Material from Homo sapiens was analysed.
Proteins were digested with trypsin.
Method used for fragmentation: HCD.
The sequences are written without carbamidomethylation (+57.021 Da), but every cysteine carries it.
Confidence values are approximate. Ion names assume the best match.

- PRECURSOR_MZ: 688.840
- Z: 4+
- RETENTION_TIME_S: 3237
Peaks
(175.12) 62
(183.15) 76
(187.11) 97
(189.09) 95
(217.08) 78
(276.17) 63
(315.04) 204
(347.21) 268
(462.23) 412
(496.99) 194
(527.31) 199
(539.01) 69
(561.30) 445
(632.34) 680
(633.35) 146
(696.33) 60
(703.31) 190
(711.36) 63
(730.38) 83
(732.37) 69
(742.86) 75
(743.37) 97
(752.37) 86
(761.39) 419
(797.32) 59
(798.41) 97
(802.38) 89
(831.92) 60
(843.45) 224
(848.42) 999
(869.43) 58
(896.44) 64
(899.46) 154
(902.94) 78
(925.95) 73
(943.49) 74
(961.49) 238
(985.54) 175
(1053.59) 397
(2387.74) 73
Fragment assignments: 175.12 (y1), 276.17 (y2), 347.21 (y3), 462.23 (y4), 561.30 (y5), 632.34 (y6), 761.39 (y7), 848.42 (y8), 961.49 (y9), 187.11 (b2), 703.31 (b7), 802.38 (b8), 696.33 (b14++), 896.44 (b18++), 743.37 (y7-H2O), 943.49 (y9-H2O), 189.09 (int(DT-CO)), 217.08 (int(DT))
Assignment: VSGAQEMVSSAKDTVATQ[Deamidated]LSEAVDATR, probability 90% or VSGAQEMVSSAKDTVATQLSEAVDATR via the M+1 peak, probability 5%
Modifications: deamidation on Q18
Molecular formula: C112H190N32O46S
Calculated monoisotopic mass: 2751.3233 Da
Taxon: Homo sapiens
Order not shown by the fragments: V1-S2, G3-M7, S9-T14, V15-Q18